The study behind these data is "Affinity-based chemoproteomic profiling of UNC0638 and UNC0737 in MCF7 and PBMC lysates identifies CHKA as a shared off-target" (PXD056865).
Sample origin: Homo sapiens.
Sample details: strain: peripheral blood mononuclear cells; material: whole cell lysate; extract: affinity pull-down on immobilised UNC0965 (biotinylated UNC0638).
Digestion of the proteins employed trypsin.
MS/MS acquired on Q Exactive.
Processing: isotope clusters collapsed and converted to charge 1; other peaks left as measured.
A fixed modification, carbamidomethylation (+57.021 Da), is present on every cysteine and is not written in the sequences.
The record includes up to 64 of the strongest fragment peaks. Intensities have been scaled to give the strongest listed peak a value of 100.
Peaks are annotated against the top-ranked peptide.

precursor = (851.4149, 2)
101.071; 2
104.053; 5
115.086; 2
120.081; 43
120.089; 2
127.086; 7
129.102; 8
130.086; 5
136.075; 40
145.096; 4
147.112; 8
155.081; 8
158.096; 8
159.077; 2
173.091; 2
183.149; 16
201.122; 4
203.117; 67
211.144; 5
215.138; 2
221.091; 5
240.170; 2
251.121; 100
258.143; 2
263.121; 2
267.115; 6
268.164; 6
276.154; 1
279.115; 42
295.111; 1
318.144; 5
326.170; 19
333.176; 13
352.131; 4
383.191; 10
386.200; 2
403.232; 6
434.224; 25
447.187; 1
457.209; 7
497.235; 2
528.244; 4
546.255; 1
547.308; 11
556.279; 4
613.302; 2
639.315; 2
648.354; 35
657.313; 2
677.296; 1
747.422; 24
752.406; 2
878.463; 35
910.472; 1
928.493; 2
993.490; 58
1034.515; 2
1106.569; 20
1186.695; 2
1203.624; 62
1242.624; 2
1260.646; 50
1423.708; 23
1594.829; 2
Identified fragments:
147.112  y1
276.154  y2
333.176  y3
434.224  y4
547.308  y5
648.354  y6
747.422  y7
878.463  y8
993.490  y9
1106.569  y10
1203.624  y11
1260.646  y12
1423.708  y13
279.115  b2
129.102  y1-H2O
130.086  y1-NH3
258.143  y2-H2O
251.121  a2
127.086  int(GP-CO)
155.081  int(GP)
159.077  int(TG)
183.149  int(PL-CO)
201.122  int(VT)
211.144  int(PL)
215.138  int(TL)
221.091  int(YG)
267.115  int(MY-CO)
268.164  int(GPL)
295.111  int(MY)
318.144  int(YGP)
326.170  int(PLD)
352.131  int(MYG)
383.191  int(GPLD)
447.187  int(DMVT)
457.209  int(PLDM)
556.279  int(PLDMV)
104.053  Imm-M
120.081  Imm-F
136.075  Imm-Y
Putative peptide: FMYGPLDMVTLTGEK, 99%
Mods: none
Mass error: -0.1 ppm
Intensity explained: 85%
Backbone bonds with an ion: 13 of 14
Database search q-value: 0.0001
Protein match: Membrane-associated phosphatidylinositol transfer protein 2 (PITPNM2, Q9BZ72)
Location: 1024-1038
Protein's organism: Homo sapiens
Neutral mass: 1700.815 Da
Order taken from the database: F1-M2